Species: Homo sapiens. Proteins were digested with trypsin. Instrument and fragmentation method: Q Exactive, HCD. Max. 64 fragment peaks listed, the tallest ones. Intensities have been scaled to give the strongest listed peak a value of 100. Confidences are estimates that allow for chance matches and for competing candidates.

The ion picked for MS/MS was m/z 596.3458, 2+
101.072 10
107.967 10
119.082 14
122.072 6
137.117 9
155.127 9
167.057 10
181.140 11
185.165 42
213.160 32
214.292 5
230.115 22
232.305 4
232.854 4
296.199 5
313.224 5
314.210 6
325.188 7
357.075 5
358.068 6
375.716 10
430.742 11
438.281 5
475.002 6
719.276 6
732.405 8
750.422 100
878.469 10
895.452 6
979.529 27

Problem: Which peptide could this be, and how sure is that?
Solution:
1. VLTQPSQSAVR(+6.02) (confident)

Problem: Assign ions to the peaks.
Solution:
immonium Q	101.072
y1	181.140
a2	185.165
b2	213.160
int TQ	230.115
b3-18	296.199
b3	314.210
y7(2+)	375.716
y8-18(2+)	430.742
y4	438.281
y7-18	732.405
y7	750.422
b9-17	895.452
y9	979.529